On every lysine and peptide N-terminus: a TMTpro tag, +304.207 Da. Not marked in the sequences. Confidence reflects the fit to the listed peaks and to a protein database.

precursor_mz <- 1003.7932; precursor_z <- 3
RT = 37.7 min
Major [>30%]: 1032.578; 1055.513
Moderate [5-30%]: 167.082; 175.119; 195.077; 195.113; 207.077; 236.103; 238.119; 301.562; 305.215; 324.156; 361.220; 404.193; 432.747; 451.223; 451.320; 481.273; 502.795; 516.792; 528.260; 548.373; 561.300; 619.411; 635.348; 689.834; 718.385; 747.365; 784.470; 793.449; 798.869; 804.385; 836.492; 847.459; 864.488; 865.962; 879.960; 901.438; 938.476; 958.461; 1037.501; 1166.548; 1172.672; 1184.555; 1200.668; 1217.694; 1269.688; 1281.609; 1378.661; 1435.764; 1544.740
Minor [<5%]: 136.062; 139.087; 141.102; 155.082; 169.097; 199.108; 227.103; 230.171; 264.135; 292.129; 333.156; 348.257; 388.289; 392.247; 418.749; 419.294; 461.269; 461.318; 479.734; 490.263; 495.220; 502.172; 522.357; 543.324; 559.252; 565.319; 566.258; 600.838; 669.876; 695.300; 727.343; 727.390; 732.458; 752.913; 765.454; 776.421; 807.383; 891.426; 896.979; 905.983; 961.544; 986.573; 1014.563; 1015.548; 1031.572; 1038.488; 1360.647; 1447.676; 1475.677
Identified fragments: 175.119 [y1 +R] | 361.220 [y3 +SV] | 490.263 [y4 +E] | 561.300 [y5 +A] | 747.365 [y7 +GE] | 804.385 [y8 +G] | 901.438 [y9 +P] | 451.223 [y9^2+] | 958.461 [y10 +G] | 479.734 [y10^2+] | 1055.513 [y11 +P] | 528.260 [y11^2+] | 1184.555 [y12 +E] | 1281.609 [y13 +P] | 1378.661 [y14 +P] | 689.834 [y14^2+] | 461.318 [b1 +R] | 793.449 [b5] | 864.488 [b6 +A] | 432.747 [b6^2+] | 961.544 [b7 +P] | 481.273 [b7^2+] | 1032.578 [b8 +A] | 516.792 [b8^2+] | 565.319 [b9^2+ +P] | 1200.668 [b10 +A] | 600.838 [b10^2+] | 1037.501 [y11-H2O] | 1038.488 [y11-NH3] | 1166.548 [y12-H2O] | 1360.647 [y14-H2O] | 1544.740 [y16-H3PO4] | 776.421 [b5-NH3] | 847.459 [b6-NH3] | 1014.563 [b8-H2O] | 1015.548 [b8-NH3] | 1269.688 [b11-H3PO4] | 635.348 [b11-H3PO4^2+] | 765.454 [a5] | 836.492 [a6] | 1172.672 [a10] | 141.102 [int. AP-CO] | 155.082 [int. PG] | 169.097 [int. AP] | 195.113 [int. PP] | 199.108 [int. PE-CO] | 227.103 [int. PE] | 324.156 [int. PPE] | 495.220 [int. PGPGGE] | 305.215 [tag ion]
Proposed sequence: RSSGTAPAPAS(+79.97)PS(+79.97)PPEPGPGGEAESVR [99%]
Modified residues: phosphorylation on S11 and phosphorylation on S13; Formula: C114[13C]7H196N34[15N]2O49P2; Calculated mass: 3008.3603 Da; Intensity explained: 67%; Bonds covered: 19 of 26; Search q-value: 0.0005; From protein: Spastin (Spast, Q9QYY8); Residues: 89-115; Taxon: Mus musculus; Neutral mass: 3008.358 Da; Residues whose order the peaks leave open: S2-T5, S11-S13, G21-E22, S25-V26

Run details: Sampled organism(s): Mus musculus. Brain proteome and phosphoproteome of APP knock-in (NL-G-F) mice were profiled with TMT labelling and compared with wild type controls to understand molecular changes in amyloid pathology. Cleaved with trypsin. Note that the data were acquired on Q Exactive HF with HCD fragmentation.